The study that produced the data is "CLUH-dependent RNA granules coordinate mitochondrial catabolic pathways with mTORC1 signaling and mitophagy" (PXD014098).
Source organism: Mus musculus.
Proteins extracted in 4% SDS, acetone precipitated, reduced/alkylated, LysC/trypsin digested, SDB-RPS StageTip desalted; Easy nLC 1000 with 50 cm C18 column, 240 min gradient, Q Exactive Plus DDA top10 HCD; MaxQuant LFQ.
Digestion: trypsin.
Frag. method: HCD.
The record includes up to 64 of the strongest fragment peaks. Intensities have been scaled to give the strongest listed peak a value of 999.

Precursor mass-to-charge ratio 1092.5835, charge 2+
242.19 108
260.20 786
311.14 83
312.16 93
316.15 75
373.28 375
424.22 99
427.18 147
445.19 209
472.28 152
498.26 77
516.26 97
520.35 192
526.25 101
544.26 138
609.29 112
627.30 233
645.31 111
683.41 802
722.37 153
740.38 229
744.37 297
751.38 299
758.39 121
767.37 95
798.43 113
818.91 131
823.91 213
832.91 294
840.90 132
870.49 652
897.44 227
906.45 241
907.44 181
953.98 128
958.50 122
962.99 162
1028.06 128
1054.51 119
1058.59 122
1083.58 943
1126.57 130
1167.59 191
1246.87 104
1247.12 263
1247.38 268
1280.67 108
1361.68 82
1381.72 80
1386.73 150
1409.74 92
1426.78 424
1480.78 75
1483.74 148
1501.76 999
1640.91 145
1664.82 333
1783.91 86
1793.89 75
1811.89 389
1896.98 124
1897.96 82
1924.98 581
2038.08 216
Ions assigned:
  260.20 y2 +IK
  373.28 y3 +L
  520.35 y4 +F
  683.41 y5 +Y
  798.43 y6 +D
  1058.59 y8 +FI
  1426.78 y11 +PRD
  1640.91 y13 +TI
  870.49 y14 2+ +V
  1028.06 y17 2+ +SLD
  445.19 b4
  544.26 b5 +V
  645.31 b6 +T
  758.39 b7 +I
  1126.57 b10 +PRD
  1386.73 b12 +FI
  1501.76 b13 +D
  751.38 b13 2+
  1664.82 b14 +Y
  832.91 b14 2+
  1811.89 b15 +F
  906.45 b15 2+
  1924.98 b16 +L
  962.99 b16 2+
  242.19 y2-H2O
  312.16 b3-H2O
  427.18 b4-H2O
  526.25 b5-H2O
  627.30 b6-H2O
  740.38 b7-H2O
  1483.74 b13-H2O
  823.91 b14-H2O 2+
  1793.89 b15-H2O
  897.44 b15-H2O 2+
  953.98 b16-H2O 2+
  516.26 a5
  1783.91 a15
  1896.98 a16
  1083.58 precursor-H2O 2+
  311.14 YF internal
  316.15 SLD internal
  424.22 YFL internal
  744.37 PRDFID internal
Sequence: ESLDVTIPRDFIDYFLIK (secure)
PTMs: none; Formula: C103H158N22O30; Matched intensity: 80%; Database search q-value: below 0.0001; Source protein: Cytochrome P450 2C54 (Cyp2c54, Q6XVG2); Location: 253-270; Organism: Mus musculus; Precursor neutral mass: 2183.152 Da; Residues the ladder does not order: S2-D4, P8-D10, F11-I12, I17-K18